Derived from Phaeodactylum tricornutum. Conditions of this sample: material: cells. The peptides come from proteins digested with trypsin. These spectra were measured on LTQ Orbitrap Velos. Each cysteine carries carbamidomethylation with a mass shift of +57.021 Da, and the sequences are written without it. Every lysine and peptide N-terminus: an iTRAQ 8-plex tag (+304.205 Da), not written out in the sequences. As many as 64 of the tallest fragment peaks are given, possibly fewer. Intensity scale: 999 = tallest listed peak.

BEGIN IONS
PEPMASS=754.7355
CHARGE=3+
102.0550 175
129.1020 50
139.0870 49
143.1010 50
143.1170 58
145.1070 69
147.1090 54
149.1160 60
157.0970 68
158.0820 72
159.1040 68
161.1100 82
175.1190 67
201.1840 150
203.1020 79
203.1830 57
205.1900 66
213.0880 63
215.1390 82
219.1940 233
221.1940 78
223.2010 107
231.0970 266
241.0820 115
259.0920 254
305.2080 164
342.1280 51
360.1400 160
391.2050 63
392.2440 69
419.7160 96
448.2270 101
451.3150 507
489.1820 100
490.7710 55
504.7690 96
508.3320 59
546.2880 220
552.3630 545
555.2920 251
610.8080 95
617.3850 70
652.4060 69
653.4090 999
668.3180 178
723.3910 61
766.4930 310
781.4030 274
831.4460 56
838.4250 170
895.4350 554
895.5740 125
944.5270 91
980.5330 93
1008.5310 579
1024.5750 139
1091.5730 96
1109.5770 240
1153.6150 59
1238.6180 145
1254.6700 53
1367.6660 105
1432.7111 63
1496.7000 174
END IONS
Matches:
* SM[Oxidation]Q[Deamidated]LGGITEEEITTK	firm
Error: -3.3 ppm
Bond coverage: 13 of 14
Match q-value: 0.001
What each peak is:
653.4090,y3
1008.5310,b7
895.4350,b6
552.3630,y2
451.3150,y1
766.4930,y4
781.4030,b4
231.0970,int. TE
259.0920,int. EE
1109.5770,b8
668.3180,b3
102.0550,immonium E
1496.7000,b11
838.4250,b5
360.1400,int. TEE
1238.6180,b9
1024.5750,y6
241.0820,int. EE-H2O
1367.6660,b10
489.1820,int. TEEE
1091.5730,b8-H2O
980.5330,a7
944.5270,b7-CH4SO
215.1390,int. IT
203.1020,int. TT
392.2440,b1
213.0880,int. TE-H2O
1432.7111,b11-CH4SO
1153.6150,y7
831.4460,b6-CH4SO
1254.6700,y8
342.1280,int. TEE-H2O